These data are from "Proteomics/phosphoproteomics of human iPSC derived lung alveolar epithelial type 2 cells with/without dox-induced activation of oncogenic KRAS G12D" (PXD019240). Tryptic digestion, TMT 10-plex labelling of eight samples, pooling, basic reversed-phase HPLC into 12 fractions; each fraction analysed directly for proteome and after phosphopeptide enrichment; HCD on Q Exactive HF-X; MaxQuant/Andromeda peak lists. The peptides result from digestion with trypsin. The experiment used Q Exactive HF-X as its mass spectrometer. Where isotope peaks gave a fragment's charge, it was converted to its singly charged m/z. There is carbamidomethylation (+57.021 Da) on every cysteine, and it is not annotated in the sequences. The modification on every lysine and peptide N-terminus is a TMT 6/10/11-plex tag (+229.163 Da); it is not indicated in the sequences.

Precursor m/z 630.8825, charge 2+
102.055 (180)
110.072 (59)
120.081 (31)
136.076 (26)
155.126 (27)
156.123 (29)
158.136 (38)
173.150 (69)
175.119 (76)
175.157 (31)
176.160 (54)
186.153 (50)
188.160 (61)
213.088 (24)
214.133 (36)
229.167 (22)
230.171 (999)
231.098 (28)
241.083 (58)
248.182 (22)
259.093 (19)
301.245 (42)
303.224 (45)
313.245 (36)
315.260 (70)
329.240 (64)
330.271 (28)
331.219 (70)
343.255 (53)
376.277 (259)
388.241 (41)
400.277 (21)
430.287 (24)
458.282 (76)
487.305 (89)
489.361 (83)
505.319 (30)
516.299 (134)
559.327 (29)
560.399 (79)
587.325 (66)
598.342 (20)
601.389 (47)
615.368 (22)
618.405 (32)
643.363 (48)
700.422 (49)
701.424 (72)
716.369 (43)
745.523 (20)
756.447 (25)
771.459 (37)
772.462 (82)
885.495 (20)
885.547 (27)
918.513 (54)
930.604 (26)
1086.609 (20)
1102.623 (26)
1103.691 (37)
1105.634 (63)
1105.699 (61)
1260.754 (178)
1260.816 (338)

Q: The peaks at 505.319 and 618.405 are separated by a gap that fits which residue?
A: The residue mass of leucine or isoleucine (L/I) is 113.084, which matches the gap of 113.086.

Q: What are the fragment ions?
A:
376.277	y1
505.319	y2
618.405	y3
918.513	y6
343.255	b1
400.277	b2
643.363	b4
756.447	b5
885.495	b6
487.305	y2-18
315.260	a1
615.368	a4
1260.754	precursor
102.055	E immonium
230.171	tag ion

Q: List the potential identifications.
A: IGNELEK [near certain, 98%]

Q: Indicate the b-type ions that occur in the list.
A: b1, b2, b4, b5 and b6.

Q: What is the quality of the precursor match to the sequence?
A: Calculated m/z: 630.8818; error: +1.1 ppm.